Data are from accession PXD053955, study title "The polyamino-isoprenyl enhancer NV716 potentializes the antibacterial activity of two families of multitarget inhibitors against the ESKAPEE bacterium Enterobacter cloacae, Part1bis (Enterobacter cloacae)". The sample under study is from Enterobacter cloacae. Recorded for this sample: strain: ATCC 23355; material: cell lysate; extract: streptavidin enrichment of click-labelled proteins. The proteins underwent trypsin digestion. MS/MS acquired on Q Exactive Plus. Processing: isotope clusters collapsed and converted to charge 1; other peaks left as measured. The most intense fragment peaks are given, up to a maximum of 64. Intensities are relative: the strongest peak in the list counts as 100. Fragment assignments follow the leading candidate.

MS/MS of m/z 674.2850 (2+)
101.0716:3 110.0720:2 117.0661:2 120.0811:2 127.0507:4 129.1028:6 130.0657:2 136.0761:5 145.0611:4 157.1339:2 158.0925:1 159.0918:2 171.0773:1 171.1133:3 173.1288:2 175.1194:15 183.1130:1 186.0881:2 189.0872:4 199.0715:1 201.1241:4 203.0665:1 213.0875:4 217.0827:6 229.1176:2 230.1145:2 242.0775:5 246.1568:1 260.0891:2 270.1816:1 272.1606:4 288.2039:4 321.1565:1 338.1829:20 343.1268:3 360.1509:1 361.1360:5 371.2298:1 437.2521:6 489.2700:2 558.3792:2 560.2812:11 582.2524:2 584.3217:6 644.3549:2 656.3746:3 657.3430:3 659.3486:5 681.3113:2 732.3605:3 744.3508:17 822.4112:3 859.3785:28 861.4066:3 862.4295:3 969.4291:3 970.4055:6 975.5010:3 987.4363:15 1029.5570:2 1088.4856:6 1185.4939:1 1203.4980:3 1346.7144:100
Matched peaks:
y1	175.1194
y2	338.1829
y3	437.2521
y4	584.3217
y5	744.3508
y6	859.3785
y7	987.4363
y8	1088.4856
b2	145.0611
b3	260.0891
b4	361.1360
y1-17	158.0925
y2-17	321.1565
y7-18	969.4291
y7-17	970.4055
y9-18	1185.4939
b2-18	127.0507
b3-18	242.0775
b4-18	343.1268
a2	117.0661
int. DT-28	189.0872
int. DT-18	199.0715
int. SD	203.0665
int. DT	217.0827
int. TQ	230.1145
imm(Q)	101.0716
imm(F)	120.0811
imm(Y)	136.0761
Peptide call: GSDTQDC(cam)FVYR 99%
Modifications: carbamidomethylation on C7
Chemical formula: C56H82N16O21S
Theoretical neutral mass: 1346.5561 Da
Mass error: -0.5 ppm
Share of listed intensity explained: 47%
Cleavages seen: 9 of 10
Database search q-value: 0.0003